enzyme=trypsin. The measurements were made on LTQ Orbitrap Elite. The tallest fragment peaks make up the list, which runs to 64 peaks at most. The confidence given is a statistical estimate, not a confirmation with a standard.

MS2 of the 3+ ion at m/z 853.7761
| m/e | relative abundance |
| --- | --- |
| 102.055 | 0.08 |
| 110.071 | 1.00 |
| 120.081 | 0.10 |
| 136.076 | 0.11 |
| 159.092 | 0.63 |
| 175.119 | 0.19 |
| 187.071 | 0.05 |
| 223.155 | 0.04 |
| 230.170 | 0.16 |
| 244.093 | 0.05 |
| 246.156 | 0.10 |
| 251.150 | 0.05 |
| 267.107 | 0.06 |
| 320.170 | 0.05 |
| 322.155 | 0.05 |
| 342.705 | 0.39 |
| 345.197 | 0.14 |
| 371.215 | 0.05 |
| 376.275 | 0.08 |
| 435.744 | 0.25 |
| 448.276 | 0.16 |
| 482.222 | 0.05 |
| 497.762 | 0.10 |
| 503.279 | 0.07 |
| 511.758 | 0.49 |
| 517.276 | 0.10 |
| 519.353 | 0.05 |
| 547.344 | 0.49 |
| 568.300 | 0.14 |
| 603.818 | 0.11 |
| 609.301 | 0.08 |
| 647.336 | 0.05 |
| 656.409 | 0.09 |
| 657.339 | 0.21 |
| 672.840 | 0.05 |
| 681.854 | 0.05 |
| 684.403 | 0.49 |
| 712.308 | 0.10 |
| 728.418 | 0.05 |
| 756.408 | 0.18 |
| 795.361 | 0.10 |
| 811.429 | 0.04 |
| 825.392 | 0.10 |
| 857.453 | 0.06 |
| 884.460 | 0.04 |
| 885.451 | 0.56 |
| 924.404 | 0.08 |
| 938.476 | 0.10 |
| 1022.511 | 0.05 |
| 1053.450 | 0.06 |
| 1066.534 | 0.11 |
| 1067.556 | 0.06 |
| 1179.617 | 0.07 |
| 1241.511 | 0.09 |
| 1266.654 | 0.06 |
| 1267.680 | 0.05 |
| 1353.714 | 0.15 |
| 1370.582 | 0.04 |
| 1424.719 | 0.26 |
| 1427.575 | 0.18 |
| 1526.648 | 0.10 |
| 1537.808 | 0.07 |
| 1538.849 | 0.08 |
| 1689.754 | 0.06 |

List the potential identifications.
(tmt)-DPSQVEHLASSLQLITEC(cam)FR
Match probability: 99%

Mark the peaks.
102.055,imm. E
110.071,imm. H
120.081,imm. F
175.119,y1
223.155,HL-CO internal
230.170,whole tag
251.150,HL internal
267.107,EH internal
345.197,b1
482.222,y3
511.758,b7++
568.300,b8++
603.818,b9++
647.336,b10++
657.339,b4
712.308,y5
728.418,a5
756.408,b5
811.429,b13++
825.392,y6
857.453,a6
885.451,b6
938.476,y7
1022.511,b7
1066.534,y8
1179.617,y9
1266.654,y10
1424.719,y12
1537.808,y13

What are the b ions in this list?
b1, b4, b5, b6, b7, b8, b9, b10 and b13.

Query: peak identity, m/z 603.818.
At m/z 603.818: b9++, corresponding to the first 9 residues (DPSQVEHLA), charge 2+.

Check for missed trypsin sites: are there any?
No, none.

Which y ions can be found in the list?
y1, y3, y5, y6, y7, y8, y9, y10, y12 and y13.